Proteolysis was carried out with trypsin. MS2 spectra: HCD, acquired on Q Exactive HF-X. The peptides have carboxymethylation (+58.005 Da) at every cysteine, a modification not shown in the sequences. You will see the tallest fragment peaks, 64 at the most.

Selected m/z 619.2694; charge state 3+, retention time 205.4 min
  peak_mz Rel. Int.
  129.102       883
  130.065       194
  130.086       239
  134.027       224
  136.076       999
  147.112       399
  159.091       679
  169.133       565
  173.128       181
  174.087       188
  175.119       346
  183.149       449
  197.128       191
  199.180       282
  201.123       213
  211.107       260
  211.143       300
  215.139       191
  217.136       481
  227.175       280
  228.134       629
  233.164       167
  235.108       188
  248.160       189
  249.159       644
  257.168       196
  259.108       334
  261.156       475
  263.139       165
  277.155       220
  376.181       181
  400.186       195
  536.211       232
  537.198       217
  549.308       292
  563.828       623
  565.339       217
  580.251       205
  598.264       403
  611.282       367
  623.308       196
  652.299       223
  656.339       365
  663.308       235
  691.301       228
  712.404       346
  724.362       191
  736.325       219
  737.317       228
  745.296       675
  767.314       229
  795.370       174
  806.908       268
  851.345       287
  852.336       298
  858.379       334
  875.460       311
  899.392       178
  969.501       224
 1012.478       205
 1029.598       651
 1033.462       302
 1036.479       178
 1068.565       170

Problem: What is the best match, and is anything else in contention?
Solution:
#1 MHESLM(+15.99)LFDSICNNK	0.90

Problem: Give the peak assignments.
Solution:
| m/z | ion |
|---|---|
| 129.102 | y1-H2O+ |
| 130.086 | y1-NH3+ |
| 147.112 | y1+ |
| 261.156 | y2+ |
| 536.211 | y4+ |
| 580.251 | b5-H2O+ |
| 598.264 | b5+ |
| 736.325 | y6+ |
| 745.296 | b6+ |
| 851.345 | y7+ |
| 858.379 | b7+ |